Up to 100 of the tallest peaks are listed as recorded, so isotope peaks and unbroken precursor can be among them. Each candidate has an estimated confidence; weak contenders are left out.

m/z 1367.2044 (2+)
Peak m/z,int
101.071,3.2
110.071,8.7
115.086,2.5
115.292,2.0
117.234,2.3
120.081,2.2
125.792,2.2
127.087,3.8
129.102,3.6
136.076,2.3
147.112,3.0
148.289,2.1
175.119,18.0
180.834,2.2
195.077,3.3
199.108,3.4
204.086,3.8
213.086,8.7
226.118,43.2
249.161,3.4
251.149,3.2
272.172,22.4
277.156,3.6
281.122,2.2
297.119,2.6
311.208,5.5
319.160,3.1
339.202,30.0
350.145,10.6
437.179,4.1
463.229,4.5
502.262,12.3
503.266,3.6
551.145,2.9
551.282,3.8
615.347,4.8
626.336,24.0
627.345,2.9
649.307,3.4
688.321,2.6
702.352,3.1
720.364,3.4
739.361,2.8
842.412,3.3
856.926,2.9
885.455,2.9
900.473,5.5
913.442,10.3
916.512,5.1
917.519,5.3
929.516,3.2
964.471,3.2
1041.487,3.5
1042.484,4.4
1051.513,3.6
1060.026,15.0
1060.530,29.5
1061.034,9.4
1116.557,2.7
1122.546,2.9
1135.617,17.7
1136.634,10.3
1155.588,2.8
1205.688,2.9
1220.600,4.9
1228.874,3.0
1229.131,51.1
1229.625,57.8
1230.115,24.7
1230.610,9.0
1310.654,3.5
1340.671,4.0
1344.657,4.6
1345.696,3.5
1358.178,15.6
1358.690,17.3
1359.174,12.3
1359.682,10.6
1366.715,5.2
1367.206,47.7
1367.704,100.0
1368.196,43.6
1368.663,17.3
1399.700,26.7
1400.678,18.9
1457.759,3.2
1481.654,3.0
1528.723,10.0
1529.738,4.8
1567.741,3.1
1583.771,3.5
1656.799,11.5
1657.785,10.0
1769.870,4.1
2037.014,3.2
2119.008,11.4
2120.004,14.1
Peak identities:
1229.625	y21++ M+1
1229.131	y21++
226.118	internal PQ
339.202	internal PQI
1060.530	b9-NH3+
1399.700	y12+
626.336	y5+
175.119	y1+
1358.690	precursor-H2O++ M+1
1358.178	precursor-H2O++
1060.026	y18++
2120.004	y18+ M+1
502.262	b4+
1656.799	y14+
2119.008	y18+
350.145	internal PDH
913.442	y8+
1528.723	y13+
213.086	internal PD
110.071	imm(H)
1220.600	y21-NH3++
1529.738	y13+ M+1
615.347	b5+
463.229	internal IPDH
1042.484	y9+
551.282	internal PQIPD
1051.513	y18-NH3++
503.266	b4+ M+1
277.156	b2+
1310.654	y22++
249.161	a2+
720.364	internal PDHLKE
842.412	y7+
251.149	internal HL
101.071	imm(Q)
964.471	b8+
885.455	y15++
627.345	y5+ M+1
1205.688	b10+
1155.588	y10+
1116.557	y19++
136.076	imm(Y)
120.081	imm(F)
Candidates:
* IYPQIPDHLKEPFLEATDNSHLR	firm, 99%
Formula: C124H189N33O37; Matched intensity: 51%; Protein match: Squalene monooxygenase (SQLE, Q14534); Residues: 364-386; Precursor neutral mass: 2732.394 Da; Order not shown by the fragments: P3-Q4, P6-H8, P12-F13, T17-D18, N19-L22

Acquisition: Derived from Homo sapiens. Fragmentation mode: HCD.